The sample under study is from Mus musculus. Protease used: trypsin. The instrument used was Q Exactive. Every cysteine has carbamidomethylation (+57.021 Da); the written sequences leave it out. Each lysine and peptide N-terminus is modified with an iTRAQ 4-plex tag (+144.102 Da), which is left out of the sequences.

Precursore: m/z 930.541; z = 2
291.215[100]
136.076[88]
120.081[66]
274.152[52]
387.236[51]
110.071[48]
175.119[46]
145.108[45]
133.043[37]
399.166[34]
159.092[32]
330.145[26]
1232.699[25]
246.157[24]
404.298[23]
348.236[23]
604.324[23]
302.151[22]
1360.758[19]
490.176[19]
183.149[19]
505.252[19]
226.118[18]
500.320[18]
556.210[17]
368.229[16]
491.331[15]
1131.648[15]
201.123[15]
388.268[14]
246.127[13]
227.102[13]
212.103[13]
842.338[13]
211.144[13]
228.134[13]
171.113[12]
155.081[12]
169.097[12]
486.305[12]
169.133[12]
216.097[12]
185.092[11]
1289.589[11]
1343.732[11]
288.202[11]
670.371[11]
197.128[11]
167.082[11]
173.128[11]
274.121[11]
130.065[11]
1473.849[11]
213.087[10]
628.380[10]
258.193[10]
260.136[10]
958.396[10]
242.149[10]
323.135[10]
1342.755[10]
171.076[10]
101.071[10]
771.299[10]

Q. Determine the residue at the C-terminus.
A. Residue: arginine (R).

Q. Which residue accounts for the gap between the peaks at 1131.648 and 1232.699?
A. Gap 101.051: threonine (T), residue mass 101.048.

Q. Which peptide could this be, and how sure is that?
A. {"ELIQTSALNFLTPLR": "99%"}

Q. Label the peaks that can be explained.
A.
mz,ion
120.08,imm. F
274.15,b(1)+
387.24,b(2)+
175.12,y(1)+
145.11,whole tag
1232.70,y(11)+
246.16,a(1)+
1360.76,y(12)+
500.32,b(3)+
368.23,y(3)-NH3+
1131.65,y(10)+
486.31,y(4)+
1343.73,y(12)-NH3+
288.20,y(2)+
1473.85,y(13)+
628.38,b(4)+
1342.76,y(12)-H2O+
101.07,imm. Q

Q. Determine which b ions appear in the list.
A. b1, b2, b3 and b4.